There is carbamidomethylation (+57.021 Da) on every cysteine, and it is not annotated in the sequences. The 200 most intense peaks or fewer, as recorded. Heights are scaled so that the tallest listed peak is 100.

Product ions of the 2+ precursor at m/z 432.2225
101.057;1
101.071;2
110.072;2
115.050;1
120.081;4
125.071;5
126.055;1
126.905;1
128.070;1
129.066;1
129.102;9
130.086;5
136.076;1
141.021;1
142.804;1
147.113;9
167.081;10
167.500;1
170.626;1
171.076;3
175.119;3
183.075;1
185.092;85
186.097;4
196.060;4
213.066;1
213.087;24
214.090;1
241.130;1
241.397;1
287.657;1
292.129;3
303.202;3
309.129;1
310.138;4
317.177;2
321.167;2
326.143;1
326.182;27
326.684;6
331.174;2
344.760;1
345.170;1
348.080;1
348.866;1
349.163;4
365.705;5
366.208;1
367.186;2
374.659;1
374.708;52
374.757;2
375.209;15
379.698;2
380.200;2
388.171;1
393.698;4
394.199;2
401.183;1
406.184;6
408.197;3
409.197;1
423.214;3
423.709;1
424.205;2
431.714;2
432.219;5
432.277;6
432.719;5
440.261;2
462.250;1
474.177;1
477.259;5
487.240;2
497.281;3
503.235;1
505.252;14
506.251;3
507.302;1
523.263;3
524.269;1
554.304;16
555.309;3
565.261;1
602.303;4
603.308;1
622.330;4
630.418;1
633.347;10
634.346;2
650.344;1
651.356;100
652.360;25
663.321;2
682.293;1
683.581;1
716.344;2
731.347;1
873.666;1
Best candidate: DPPGGHGVK 99%
Calculated monoisotopic mass: 862.4297 Da
Error: +0.8 ppm
Explained intensity: 76%
Bond coverage: 7 of 8
Source protein: aconitate hydratase (AXG93_1409s1050, A0A176WHX0)
Organism: Marchantia polymorpha
Measured neutral mass: 862.430 Da
Order not shown by the fragments: G7-V8
Matched peaks:
y7 651.356
a2 185.092
y8 2+ 374.708
y7 2+ 326.182
y7 13C 652.360
b2 213.087
y6 554.304
y8 2+ 13C 375.209
int PGGHGV 505.252
y1-H2O 129.102
y1 147.113
y7 2+ 13C 326.684
int PGGHG 406.184
p 2+ 13C 432.719
p 2+ 432.219
y1-NH3 130.086
int PGGH 349.163
b3 310.138
a2 13C 186.097
b3-H2O 292.129
y3 303.202
y5 497.281
int PGGHGV 13C 506.251
y6 13C 555.309
p-H2O 2+ 423.214
y4 440.261
imm. H 110.072
int GG 115.050
int GGHG 309.129
int PPGGHG 503.235
b2 13C 214.090
p-NH3 2+ 423.709

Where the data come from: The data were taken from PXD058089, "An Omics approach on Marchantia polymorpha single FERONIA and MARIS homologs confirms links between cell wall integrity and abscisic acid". Origin (species): Marchantia polymorpha. Sample conditions: run type: fraction series; material: thallus with rhizoids; pooled conditions: Tak-1, Tak-2, Mpfer-1, Mpmri-1; extract: strong cation exchange fractionation; fraction: SCX fraction 7. Protease for the digest: trypsin. Setup: Q Exactive Plus, HCD.